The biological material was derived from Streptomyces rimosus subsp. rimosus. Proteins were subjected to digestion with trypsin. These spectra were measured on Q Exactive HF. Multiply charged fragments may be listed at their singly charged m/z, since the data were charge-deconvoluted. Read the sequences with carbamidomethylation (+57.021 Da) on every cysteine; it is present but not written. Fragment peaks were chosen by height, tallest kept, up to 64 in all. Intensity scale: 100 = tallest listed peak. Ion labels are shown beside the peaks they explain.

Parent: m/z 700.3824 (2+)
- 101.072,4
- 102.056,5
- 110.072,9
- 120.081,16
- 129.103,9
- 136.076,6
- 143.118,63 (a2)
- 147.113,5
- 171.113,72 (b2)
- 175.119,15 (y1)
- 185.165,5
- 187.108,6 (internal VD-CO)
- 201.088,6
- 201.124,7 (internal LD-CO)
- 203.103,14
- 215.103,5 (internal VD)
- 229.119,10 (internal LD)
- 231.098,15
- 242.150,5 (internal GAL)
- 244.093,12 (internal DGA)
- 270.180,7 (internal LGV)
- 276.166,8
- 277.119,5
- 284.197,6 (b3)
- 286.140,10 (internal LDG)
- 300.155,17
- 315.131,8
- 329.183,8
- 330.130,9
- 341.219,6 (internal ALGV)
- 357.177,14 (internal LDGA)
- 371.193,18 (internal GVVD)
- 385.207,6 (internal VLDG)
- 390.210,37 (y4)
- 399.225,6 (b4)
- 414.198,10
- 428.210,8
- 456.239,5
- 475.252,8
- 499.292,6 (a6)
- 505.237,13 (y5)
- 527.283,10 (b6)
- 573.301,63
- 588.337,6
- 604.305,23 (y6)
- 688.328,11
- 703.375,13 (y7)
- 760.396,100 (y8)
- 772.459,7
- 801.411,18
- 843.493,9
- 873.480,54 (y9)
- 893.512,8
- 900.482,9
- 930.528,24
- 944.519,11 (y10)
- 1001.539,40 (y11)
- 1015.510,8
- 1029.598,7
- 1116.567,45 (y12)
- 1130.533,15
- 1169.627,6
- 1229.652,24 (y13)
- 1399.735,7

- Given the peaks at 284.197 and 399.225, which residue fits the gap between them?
  Observed difference: 115.028. Matching residue: aspartate (D). Residue mass: 115.027.

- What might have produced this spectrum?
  {"AVLDGALGVVDAGSR": "99%"}